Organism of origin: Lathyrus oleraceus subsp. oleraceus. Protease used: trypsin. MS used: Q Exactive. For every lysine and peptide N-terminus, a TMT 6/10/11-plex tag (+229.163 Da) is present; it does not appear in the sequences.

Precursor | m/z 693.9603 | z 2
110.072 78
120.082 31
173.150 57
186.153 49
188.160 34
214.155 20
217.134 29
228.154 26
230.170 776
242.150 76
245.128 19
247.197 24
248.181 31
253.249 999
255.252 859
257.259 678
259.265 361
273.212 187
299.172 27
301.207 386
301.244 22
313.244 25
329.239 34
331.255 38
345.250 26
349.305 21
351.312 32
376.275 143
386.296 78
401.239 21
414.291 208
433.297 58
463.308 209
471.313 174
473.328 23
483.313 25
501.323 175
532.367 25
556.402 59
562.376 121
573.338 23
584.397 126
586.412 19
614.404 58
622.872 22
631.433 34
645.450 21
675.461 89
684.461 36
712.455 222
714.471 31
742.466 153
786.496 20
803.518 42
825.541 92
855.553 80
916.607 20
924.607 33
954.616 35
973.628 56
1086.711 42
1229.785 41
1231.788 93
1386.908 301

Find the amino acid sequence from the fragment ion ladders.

For precursor m/z 693.9603 and charge 2+: neutral mass 1385.906 Da.

The y ions, taken from the C-terminus, build up from water plus a proton (19.018):
y1 376.275: +357.257 = K(+229.16)
y2 463.308: +87.033 = S
y(n) 803.518: +340.210 = a gap that this step does not resolve
y(n) 916.607: +113.089 = L/I
y(n) 973.628: +57.021 = G
y(n) 1086.711: +113.083 = L/I
Last y ion to MH+: 300.20 = A with the terminal +229.16

b series | from N-terminus | start H+ (1.007):
b1 301.207: +300.200 = A with the terminal +229.16
b2 414.291: +113.084 = L/I
b3 471.313: +57.022 = G
b4 584.397: +113.084 = L/I
b(n) 924.607: +340.210 = a gap that this step does not resolve
The whole peptide (MH+ - H2O) lies 444.30 above the last b ion, matching a gap consistent with K(+229.16) + S

That gives ALGL(340.210 Da)SK; these steps do not settle the rest. Each L may be isoleucine.

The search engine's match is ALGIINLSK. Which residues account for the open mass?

340.210 Da is INL, whose residues add up to 340.211.
The peptide's calculated mass is 1385.901 Da.

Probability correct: 0.99
Labelled peaks: {"whole tag": 230.170, "a1": 273.212, "b1": 301.207, "y1": 376.275, "a2": 386.296, "b2": 414.291, "y2": 463.308, "b3": 471.313, "a4": 556.402, "b4": 584.397, "y5-NH3": 786.496, "y5": 803.518, "y6": 916.607, "b7": 924.607, "y7": 973.628, "y8": 1086.711, "parent": 1386.908}